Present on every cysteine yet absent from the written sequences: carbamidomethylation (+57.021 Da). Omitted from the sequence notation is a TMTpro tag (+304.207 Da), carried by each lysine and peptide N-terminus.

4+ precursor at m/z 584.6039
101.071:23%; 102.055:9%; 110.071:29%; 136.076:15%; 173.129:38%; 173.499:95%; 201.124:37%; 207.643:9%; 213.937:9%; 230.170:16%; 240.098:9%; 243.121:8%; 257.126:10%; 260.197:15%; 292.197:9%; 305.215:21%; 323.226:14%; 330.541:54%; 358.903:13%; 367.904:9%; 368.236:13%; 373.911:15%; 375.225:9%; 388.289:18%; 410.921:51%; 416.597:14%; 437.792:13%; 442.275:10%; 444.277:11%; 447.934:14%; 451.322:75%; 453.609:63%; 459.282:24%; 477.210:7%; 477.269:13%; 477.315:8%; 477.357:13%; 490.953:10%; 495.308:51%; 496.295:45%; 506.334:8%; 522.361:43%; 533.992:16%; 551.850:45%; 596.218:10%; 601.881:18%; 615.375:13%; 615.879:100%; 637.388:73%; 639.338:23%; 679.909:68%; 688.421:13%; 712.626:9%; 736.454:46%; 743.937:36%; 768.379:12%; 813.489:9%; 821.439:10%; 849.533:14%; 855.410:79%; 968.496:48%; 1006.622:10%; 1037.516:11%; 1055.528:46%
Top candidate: HKDLQQQLVDAK
Confidence in the match: 0.99
Modified residues: only the fixed ones; Monoisotopic mass: 2334.3841 Da; Explained intensity: 54%; Bond coverage: 11 of 11; Protein: Alpha-taxilin (Txlna, Q6PAM1); Protein positions: 329-340; Order not shown by the fragments: none
Peak labels:
101.071:23% [immonium Q]; 102.055:9% [none]; 110.071:29% [immonium H]; 136.076:15% [none]; 173.129:38% [none]; 173.499:95% [none]; 201.124:37% [none]; 207.643:9% [none]; 213.937:9% [none]; 230.170:16% [none]; 240.098:9% [none]; 243.121:8% [none]; 257.126:10% [int QQ]; 260.197:15% [none]; 292.197:9% [b2+++]; 305.215:21% [cleaved tag]; 323.226:14% [none]; 330.541:54% [b3+++]; 358.903:13% [none]; 367.904:9% [none]; 368.236:13% [b4+++]; 373.911:15% [none]; 375.225:9% [none]; 388.289:18% [none]; 410.921:51% [b5+++]; 416.597:14% [none]; 437.792:13% [b2++]; 442.275:10% [b1+]; 444.277:11% [none]; 447.934:14% [none]; 451.322:75% [y1+]; 453.609:63% [b6+++]; 459.282:24% [none]; 477.210:7% [none]; 477.269:13% [none]; 477.315:8% [none]; 477.357:13% [none]; 490.953:10% [none]; 495.308:51% [b3++]; 496.295:45% [b7+++]; 506.334:8% [none]; 522.361:43% [y2+]; 533.992:16% [b8+++]; 551.850:45% [b4++]; 596.218:10% [none]; 601.881:18% [none]; 615.375:13% [none]; 615.879:100% [b5++]; 637.388:73% [y3+]; 639.338:23% [none]; 679.909:68% [b6++]; 688.421:13% [none]; 712.626:9% [none]; 736.454:46% [y4+]; 743.937:36% [b7++]; 768.379:12% [none]; 813.489:9% [none]; 821.439:10% [none]; 849.533:14% [y5+]; 855.410:79% [none]; 968.496:48% [none]; 1006.622:10% [none]; 1037.516:11% [none]; 1055.528:46% [none]

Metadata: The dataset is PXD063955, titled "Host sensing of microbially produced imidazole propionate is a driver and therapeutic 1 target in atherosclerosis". The biological material was derived from Mus musculus. Proteolysis: trypsin. The instrument was Orbitrap Fusion, and the fragmentation method was HCD.